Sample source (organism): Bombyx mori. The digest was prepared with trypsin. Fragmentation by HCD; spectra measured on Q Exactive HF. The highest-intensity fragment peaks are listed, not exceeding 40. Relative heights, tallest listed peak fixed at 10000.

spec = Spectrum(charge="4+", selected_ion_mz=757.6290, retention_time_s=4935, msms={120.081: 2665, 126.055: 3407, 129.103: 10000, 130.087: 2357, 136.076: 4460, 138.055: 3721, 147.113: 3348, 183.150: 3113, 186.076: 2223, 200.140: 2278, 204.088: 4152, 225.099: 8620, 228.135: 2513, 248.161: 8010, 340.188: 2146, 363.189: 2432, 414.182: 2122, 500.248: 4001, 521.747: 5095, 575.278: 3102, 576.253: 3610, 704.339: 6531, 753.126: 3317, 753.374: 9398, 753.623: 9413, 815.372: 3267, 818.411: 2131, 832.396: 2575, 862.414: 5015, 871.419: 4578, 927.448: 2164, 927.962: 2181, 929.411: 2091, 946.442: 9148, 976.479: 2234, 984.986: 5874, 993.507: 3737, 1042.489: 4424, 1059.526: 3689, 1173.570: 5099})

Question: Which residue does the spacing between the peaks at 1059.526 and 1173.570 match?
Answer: Observed 114.044, residue mass 114.043, matched to asparagine (N).

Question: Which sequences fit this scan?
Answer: HSHVDHNSKPLETTGTLNLNQGFHDTK
Est. probability: 99%

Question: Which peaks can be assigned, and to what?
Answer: y1 at 147.113, y2 at 248.161, y3 at 363.189, y4 at 500.248, y6 at 704.339, y7 at 832.396, y8 at 946.442, y9 at 1059.526, y10 at 1173.570, y18^2+ at 993.507, b2 at 225.099, b5 at 576.253, b7^2+ at 414.182, b9 at 1042.489, b9^2+ at 521.747, b16^2+ at 871.419, b17^2+ at 927.962, b18^2+ at 984.986, b25^3+ at 927.448, y1-18 at 129.103, y1-17 at 130.087, y7-17 at 815.372, y8-17 at 929.411, b16-18^2+ at 862.414, b18-17^2+ at 976.479, prec-18^4+ at 753.126, prec-17^4+ at 753.374, int. LN-28 at 200.140, int. LN at 228.135, int. PLE at 340.188, F immonium at 120.081, prec-17^4+ 13C at 753.623

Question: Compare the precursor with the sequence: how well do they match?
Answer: Since the calculated m/z is 757.6221, the error works out to +9.1 ppm.

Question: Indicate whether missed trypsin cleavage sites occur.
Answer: None.

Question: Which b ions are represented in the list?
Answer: b2, b5, b7, b9, b16, b17, b18 and b25.

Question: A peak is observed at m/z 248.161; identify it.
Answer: For m/z 248.161, the assignment is y2: the last 2 residues (TK), charge 1+.